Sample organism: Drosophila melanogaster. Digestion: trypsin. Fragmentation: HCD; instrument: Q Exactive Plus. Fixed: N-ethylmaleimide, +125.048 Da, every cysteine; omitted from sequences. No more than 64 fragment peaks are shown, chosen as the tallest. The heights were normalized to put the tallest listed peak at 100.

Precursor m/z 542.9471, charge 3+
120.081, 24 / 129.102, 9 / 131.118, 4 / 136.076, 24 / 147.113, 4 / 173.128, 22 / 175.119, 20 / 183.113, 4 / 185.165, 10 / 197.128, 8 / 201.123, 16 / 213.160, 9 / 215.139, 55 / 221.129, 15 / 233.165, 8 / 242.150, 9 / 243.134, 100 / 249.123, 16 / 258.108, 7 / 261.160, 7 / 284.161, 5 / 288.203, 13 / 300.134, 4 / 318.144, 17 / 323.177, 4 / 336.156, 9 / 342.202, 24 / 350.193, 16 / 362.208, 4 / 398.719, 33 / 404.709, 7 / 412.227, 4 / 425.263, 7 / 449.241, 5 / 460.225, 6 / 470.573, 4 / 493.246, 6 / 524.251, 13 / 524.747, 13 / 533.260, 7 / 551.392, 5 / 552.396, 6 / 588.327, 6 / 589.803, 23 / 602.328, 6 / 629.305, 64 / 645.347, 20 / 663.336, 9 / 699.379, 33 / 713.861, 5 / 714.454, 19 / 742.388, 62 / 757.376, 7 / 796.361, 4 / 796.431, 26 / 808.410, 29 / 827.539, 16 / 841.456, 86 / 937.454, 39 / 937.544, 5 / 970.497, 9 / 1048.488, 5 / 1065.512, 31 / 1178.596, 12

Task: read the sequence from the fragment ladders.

The precursor m/z of 542.9471 at charge 3+ translates to a neutral mass of 1625.819 Da.

y series from the C-terminal end, starting value H2O + H+ (19.018):
y1 175.119: +156.101 = R
y2 288.203: +113.084 = L/I
y3 425.263: +137.060 = H
y4 588.327: +163.064 = Y
y5 645.347: +57.020 = G
y6 808.410: +163.063 = Y
y7 937.454: +129.044 = E
y8 1065.512: +128.058 = Q
y9 1178.596: +113.084 = L/I
Mass difference, last y ion to MH+: 448.23 = an unassigned stretch

b ladder, read from the N-terminal end, beginning with a proton (1.007):
b2 201.123: +200.116 = a gap that could be L/I + S, or T + V
b4 449.241: +248.118 = a gap that could be F + T

Combined: <200.116><248.118>LQEYGYHLR. These steps give only the mass of each gap. Read L as L or I.

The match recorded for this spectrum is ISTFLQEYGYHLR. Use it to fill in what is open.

200.116 Da is IS, whose residues add up to 200.116.
248.118 Da is TF, whose residues add up to 248.116.
Its calculated mass is 1625.820 Da, and the precursor gives 1625.819.

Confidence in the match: near certain
Ions assigned:
  120.081 immonium F
  136.076 immonium Y
  173.128 a2
  175.119 y1
  183.113 b2-18
  201.123 b2
  284.161 b3-18
  288.203 y2
  318.144 internal STF-18
  323.177 y5^2+
  336.156 internal STF
  362.208 internal TFL
  404.709 y6^2+
  425.263 y3
  449.241 b4
  460.225 y7-18^2+
  524.251 y8-18^2+
  524.747 y8-17^2+
  533.260 y8^2+
  588.327 y4
  589.803 y9^2+
  645.347 y5
  663.336 y10^2+
  713.861 y11^2+
  757.376 y12^2+
  808.410 y6
  937.454 y7
  1048.488 y8-17
  1065.512 y8
  1178.596 y9
Looks chimeric with: KPVLIYLPPNAELR (3+), giving b5 551.392, y5 602.328, y6 699.379, b6 714.454, y7 796.431, b7 827.539